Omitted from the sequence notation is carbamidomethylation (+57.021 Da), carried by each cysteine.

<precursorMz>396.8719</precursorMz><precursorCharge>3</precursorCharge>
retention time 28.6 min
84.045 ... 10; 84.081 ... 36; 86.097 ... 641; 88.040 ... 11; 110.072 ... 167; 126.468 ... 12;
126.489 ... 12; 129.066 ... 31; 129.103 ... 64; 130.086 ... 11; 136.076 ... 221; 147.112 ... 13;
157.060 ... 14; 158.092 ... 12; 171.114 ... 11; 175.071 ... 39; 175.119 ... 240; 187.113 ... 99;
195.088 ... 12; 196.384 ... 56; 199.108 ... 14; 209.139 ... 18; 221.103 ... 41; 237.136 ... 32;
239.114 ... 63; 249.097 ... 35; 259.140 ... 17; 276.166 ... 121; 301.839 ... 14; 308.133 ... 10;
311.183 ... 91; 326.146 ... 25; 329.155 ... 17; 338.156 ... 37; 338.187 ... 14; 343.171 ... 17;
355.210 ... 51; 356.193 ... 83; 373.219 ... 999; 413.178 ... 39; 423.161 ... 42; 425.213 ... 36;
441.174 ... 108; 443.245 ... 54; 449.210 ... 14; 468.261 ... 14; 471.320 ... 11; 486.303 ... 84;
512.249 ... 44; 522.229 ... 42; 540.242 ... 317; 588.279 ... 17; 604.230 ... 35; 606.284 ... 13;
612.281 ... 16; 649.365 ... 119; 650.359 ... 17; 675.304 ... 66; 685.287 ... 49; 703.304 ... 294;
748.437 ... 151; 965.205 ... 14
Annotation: y1 +R (175.119), y2 +T (276.166), y3 +P (373.219), y3(2+) (187.113), y4 +I (486.303), y5 +Y (649.365), y6 +V (748.437), y7(2+) +H (443.245), b4 (441.174), b5 +V (540.242), b6 +Y (703.304), y1-17 (158.092), y2-17 (259.140), y3-18 (355.210), y3-17 (356.193), b4-18 (423.161), b5-18 (522.229), b6-18 (685.287), a1 (88.040), a2 (175.071), a4 (413.178), a5 (512.249), int PT-28 (171.114), int PT (199.108), int HV-28 (209.139), int TH-18 (221.103), int HV (237.136), int TH (239.114), int STH-18 (308.133), int STH (326.146), int STHV (425.213), Imm-L/I (86.097), Imm-H (110.072), Imm-Y (136.076)
Interpretation: N(deam)STHVYIPTR (near certain, 98%)
Modifications: deamidation on N1 | Formula: C52H81N15O17 | Theoretical neutral mass: 1187.5935 Da | Backbone bonds with an ion: 7 of 9 | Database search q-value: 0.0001 | Measured neutral mass: 1187.594 Da

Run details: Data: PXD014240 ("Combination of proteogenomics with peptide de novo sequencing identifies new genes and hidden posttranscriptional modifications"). The sample was obtained from Sordaria macrospora. Sample conditions: strain: R19027 (wild type); genotype: wild type; genome: PRJNA391581; material: mycelium; time: 7 days; medium: BMM liquid medium; method: trypsin digestion, pH 8. Protease: trypsin.